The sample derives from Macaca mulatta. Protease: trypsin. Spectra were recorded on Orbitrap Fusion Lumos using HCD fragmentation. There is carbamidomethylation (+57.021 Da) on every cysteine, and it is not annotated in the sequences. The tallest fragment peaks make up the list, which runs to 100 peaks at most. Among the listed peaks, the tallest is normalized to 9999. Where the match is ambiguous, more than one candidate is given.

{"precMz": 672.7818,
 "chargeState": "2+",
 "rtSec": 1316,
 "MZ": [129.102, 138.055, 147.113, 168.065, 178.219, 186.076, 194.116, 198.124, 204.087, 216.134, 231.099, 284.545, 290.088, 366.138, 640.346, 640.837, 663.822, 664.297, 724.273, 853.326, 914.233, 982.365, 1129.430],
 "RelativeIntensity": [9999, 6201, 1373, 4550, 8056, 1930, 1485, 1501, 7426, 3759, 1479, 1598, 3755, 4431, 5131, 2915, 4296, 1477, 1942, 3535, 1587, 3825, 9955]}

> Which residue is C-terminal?
Lysine (K).

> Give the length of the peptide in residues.
10 amino acid residues.

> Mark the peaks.
129.102: y1-H2O
147.113: y1
198.124: b2-H2O
216.134: b2
724.273: y5
853.326: y6
982.365: y7
1129.430: y8

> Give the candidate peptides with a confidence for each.
  SKFEECCQEK, probability 99%

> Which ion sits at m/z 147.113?
m/z 147.113 is due to y1, that is, the last residue (K), charge 1+.

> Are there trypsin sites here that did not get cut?
1 altogether: after K2.